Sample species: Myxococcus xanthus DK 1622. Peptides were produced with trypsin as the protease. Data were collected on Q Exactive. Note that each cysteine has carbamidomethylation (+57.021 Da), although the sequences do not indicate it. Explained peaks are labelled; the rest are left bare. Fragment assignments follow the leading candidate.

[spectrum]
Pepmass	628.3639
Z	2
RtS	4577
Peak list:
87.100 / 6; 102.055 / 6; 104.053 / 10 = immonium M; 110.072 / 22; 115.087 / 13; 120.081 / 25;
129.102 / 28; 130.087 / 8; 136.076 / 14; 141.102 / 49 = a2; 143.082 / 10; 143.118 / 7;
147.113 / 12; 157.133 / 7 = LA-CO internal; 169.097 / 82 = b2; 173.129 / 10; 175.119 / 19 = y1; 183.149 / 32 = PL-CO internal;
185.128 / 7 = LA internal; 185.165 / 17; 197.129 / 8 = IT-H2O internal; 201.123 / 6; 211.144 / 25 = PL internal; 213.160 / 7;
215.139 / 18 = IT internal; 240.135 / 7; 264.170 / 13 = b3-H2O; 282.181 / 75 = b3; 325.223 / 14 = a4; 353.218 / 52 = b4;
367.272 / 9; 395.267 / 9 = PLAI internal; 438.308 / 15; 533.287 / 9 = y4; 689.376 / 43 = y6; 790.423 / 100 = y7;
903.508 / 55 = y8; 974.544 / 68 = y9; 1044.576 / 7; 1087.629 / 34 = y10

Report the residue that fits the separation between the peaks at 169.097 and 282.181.
The spacing of 113.084 matches leucine or isoleucine (L/I), whose residue mass is 113.084.

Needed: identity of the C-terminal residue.
R, arginine.

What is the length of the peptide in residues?
12 amino acid residues.

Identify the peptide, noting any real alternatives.
APLAITGVMNLR 99%

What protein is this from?
Fibril biogenesis regulator DifC (difC, Q1CXR2), residues 36 to 47.